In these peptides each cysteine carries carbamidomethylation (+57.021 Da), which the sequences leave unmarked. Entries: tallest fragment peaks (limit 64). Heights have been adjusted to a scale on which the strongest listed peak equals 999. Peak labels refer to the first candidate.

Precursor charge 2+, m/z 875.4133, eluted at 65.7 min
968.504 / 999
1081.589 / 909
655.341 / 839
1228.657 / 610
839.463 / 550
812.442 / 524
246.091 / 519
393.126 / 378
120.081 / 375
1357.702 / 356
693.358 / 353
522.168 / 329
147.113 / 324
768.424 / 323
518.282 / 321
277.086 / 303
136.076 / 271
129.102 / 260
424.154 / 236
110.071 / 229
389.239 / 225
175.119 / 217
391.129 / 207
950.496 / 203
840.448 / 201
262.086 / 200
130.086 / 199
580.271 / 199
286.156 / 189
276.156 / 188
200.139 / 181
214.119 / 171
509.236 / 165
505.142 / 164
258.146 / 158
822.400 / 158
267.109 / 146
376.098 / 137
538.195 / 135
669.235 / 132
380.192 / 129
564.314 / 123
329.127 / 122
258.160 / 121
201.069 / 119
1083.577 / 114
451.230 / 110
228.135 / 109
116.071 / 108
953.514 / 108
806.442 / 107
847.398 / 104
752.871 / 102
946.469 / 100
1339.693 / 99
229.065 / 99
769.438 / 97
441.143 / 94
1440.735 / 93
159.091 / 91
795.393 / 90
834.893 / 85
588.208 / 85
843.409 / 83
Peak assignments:
  147.113 y1 +K
  276.156 y2 +E
  389.239 y3 +L
  518.282 y4 +E
  655.341 y5 +H
  768.424 y6 +I
  839.463 y7 +A
  968.504 y8 +E
  1081.589 y9 +I
  1228.657 y10 +F
  1357.702 y11 +E
  752.871 y12^2+ +M(ox)
  246.091 b2 +MN
  393.126 b3 +M(ox)
  522.168 b4 +E
  669.235 b5 +F
  129.102 y1-H2O
  130.086 y1-NH3
  258.146 y2-H2O
  950.496 y8-H2O
  1339.693 y11-H2O
  1440.735 y12-CH4SO
  229.065 b2-NH3
  329.127 b3-CH4SO
  376.098 b3-NH3
  505.142 b4-NH3
  843.409 p-CH4SO^2+
  262.086 int NM(ox)
  267.109 int HE
  277.086 int M(ox)E
  380.192 int IHE
  391.129 int NM(ox)E
  424.154 int M(ox)EF
  451.230 int EAIH
  509.236 int HELE
  538.195 int NM(ox)EF
  110.071 immonium H
  120.081 immonium F
Peptide: MNM(ox)EFIEAIHELEK
Confidence: 50%
Also possible: MNM(ox)EFIEALHELEK (50%)
These differ only by I and L, which have the same mass.
Precursor neutral mass: 1748.812 Da

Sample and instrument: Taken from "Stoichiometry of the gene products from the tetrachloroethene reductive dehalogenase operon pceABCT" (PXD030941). The material is from Dehalobacter restrictus. Cell-free extracts and soluble and membrane fractions from cultures grown on H2 with tetrachloroethene were analysed by discovery shotgun proteomics. These runs guided peptide selection for a targeted, heavy-peptide quantification. Proteins were subjected to digestion with trypsin. Spectra from Orbitrap Exploris 480, fragmentation method HCD.